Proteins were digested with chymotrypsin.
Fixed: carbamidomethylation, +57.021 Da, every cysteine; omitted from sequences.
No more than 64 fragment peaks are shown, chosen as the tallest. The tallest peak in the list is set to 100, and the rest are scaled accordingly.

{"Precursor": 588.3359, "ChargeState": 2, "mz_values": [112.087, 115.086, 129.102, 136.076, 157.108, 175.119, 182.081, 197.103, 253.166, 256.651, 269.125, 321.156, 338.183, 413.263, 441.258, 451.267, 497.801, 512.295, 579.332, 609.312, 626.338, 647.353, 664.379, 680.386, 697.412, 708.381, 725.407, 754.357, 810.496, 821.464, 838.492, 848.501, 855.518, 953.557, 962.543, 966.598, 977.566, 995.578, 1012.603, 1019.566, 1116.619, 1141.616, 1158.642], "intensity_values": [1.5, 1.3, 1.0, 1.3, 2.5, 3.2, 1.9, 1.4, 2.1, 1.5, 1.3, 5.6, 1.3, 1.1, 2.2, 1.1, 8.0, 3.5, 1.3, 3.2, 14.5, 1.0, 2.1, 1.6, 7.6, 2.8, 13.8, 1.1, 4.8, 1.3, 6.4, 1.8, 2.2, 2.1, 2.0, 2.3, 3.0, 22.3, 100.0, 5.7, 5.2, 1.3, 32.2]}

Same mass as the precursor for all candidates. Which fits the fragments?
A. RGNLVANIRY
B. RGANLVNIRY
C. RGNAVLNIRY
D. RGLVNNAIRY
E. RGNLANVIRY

Option E, RGNLANVIRY.

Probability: 0.90
Lower-ranked matches: RGNLANVLRY	0.05
Assignments for the first candidate: 112.087 = imm. R-NH3; 136.076 = imm. Y; 182.081 = y1; 197.103 = b2-NH3; 256.651 = b5(2+); 321.156 = y2-NH3; 338.183 = y2; 413.263 = a4; 441.258 = b4; 451.267 = y3; 497.801 = b9(2+); 512.295 = b5; 579.332 = precursor-H2O(2+); 609.312 = b6-NH3; 626.338 = b6; 647.353 = y5-NH3; 664.379 = y5; 697.412 = a7; 708.381 = b7-NH3; 725.407 = b7; 810.496 = a8; 821.464 = b8-NH3; 838.492 = b8; 848.501 = y7; 962.543 = y8; 977.566 = b9-NH3; 1019.566 = y9